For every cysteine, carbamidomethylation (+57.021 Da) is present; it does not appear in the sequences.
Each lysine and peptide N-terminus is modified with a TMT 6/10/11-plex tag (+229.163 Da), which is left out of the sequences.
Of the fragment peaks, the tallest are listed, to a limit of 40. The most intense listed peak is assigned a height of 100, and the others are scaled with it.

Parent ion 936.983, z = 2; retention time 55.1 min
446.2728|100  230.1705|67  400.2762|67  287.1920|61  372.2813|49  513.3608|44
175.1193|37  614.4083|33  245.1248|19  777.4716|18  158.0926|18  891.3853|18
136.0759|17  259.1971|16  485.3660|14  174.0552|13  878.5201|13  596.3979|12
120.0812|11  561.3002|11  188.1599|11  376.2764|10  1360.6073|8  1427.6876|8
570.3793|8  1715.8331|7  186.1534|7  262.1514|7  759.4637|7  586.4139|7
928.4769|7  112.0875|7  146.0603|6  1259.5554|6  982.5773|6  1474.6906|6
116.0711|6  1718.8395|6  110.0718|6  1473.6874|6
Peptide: GLLTYTSW(diox)EDALSR (prob. 0.85) or something unlisted (prob. 0.15)
Modifications: dioxidation on W8; Chemical formula: C80[13C]4H130N19[15N]O28; Intensity explained: 88%; Bond coverage: 10 of 13; Species: Mus musculus; Order not fixed by the main ion series: S7-E9, A11-L12
Fragment ions: imm R-NH3 112.0875, imm Y 136.0759, y1-NH3 158.0926, y1 175.1193, whole tag 230.1705, y2-NH3 245.1248, a1 259.1971, y2 262.1514, b1 287.1920, a2 372.2813, b2 400.2762, y4 446.2728, a3 485.3660, b3 513.3608, y5 561.3002, a4 586.4139, b4-H2O 596.3979, b4 614.4083, b5-H2O 759.4637, b5 777.4716, b6 878.5201, y7-NH3 891.3853, precursor-NH3++ 928.4769, y10 1259.5554, y11 1360.6073, b10 1427.6876, y12 1473.6874, y12 isotope 1474.6906

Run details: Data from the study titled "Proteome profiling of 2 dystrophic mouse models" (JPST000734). Taxon: Mus musculus. The sample: strain: C57BL/6 background; material: tibialis anterior muscle; health: mixed: healthy and Duchenne muscular dystrophy models; time: 16 weeks of age; multiplexed genotypes: wild type, mdx, mdx52 (3 mice each); fraction: IEF fraction 38. Proteins were cut into peptides with trypsin. Acquisition: HCD on Q Exactive.